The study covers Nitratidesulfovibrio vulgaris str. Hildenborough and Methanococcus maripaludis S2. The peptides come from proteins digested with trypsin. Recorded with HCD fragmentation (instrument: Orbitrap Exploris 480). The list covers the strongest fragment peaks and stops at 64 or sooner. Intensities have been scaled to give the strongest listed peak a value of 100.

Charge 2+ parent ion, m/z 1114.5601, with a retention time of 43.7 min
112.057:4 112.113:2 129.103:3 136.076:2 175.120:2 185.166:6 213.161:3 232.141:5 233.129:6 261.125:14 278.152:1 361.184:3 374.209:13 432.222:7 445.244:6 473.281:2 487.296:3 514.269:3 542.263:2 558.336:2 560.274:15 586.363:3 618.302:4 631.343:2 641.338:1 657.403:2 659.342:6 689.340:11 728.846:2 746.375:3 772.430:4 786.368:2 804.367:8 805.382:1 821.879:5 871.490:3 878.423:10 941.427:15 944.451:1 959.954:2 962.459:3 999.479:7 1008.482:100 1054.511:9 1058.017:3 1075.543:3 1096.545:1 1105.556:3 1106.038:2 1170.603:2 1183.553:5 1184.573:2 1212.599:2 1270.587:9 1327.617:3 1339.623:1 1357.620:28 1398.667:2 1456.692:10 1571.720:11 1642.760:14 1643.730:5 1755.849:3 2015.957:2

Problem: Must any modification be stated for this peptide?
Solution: Nope.

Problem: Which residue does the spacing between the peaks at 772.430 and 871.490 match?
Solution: Observed difference: 99.060. Matching residue: valine (V). Residue mass: 99.068.

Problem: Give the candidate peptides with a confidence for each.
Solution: LVPYLADVSSEIHDAWAEGR (almost certain, 99%)

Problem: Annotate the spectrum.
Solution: 136.076 imm(Y), 175.120 y1, 185.166 a2, 213.161 b2, 232.141 y2, 233.129 int. PY-28, 261.125 int. PY, 361.184 y3, 374.209 int. PYL, 432.222 y4, 445.244 int. PYLA, 473.281 b4, 560.274 int. PYLAD, 586.363 b5, 618.302 y5, 657.403 b6, 659.342 int. PYLADV, 689.340 y6, 728.846 y13^2, 772.430 b7, 786.368 y14^2, 804.367 y7, 821.879 y15^2, 871.490 b8, 878.423 y16^2, 941.427 y8, 959.954 y17^2, 999.479 y18-18^2, 1008.482 y18^2, 1054.511 y9, 1058.017 y19^2, 1105.556 precursor-18^2, 1106.038 precursor-17^2, 1183.553 y10, 1270.587 y11, 1357.620 y12, 1456.692 y13, 1571.720 y14, 1642.760 y15, 1755.849 y16, 2015.957 y18

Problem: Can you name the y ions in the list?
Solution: y1, y2, y3, y4, y5, y6, y7, y8, y9, y10, y11, y12, y13, y14, y15, y16, y17, y18 and y19.

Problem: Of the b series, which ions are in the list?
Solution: b2, b4, b5, b6, b7 and b8.

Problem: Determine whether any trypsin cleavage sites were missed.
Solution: There are none.